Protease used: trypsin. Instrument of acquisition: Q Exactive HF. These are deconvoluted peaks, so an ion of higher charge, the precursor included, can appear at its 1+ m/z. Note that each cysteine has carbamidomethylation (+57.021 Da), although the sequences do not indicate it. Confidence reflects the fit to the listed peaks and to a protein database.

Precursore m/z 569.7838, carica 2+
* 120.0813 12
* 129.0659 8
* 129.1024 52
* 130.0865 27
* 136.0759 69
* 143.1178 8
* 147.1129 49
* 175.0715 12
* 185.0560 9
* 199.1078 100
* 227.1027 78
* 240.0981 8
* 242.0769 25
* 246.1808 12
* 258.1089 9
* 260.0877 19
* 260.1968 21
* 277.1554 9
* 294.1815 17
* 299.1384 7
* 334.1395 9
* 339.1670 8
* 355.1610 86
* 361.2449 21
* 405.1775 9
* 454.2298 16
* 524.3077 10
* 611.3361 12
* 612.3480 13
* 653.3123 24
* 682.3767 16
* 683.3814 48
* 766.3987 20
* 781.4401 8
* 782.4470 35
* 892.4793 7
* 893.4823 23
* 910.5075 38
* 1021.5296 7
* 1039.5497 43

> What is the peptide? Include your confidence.
DSGLIYEDVK (99%)

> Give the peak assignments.
355.16  b4-H2O+
136.08  immonium Y
129.10  y1-H2O+
147.11  y1+
130.09  y1-NH3+
242.08  b3-H2O+
653.31  y5+
766.40  y6+
260.09  b3+
175.07  a2+
246.18  y2+
185.06  b2-H2O+